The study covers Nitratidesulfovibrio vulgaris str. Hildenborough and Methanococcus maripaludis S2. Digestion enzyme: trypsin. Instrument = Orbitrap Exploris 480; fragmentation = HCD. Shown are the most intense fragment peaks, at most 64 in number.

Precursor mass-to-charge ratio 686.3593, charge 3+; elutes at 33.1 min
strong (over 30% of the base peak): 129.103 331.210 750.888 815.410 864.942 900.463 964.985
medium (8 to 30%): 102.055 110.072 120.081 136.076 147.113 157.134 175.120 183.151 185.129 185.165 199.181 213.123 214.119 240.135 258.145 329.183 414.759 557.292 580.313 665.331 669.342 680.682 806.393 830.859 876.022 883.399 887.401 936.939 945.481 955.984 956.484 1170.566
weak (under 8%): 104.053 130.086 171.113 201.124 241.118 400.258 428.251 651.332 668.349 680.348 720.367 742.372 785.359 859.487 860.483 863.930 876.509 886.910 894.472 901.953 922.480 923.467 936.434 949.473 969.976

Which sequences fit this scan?
1. KEAVEPMWEELRLDVGR (almost certain, 99%)

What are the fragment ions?
750.888: y(12)++
900.463: y(15)++
964.985: y(16)++
815.410: y(13)++
331.210: y(3)
864.942: y(14)++
240.135: b(2)-H2O
680.682: prec-NH3+++
175.120: y(1)
956.484: y(16)-H2O++ iso1
557.292: b(5)
414.759: y(7)++
258.145: b(2)
955.984: y(16)-H2O++
102.055: imm(E)
329.183: b(3)
104.053: imm(M)
171.113: internal AV
742.372: y(12)-NH3++
428.251: b(4)
863.930: b(14)++
680.348: prec-H2O+++
400.258: a(4)
241.118: b(2)-NH3

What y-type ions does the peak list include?
y1, y3, y7, y12, y13, y14, y15 and y16.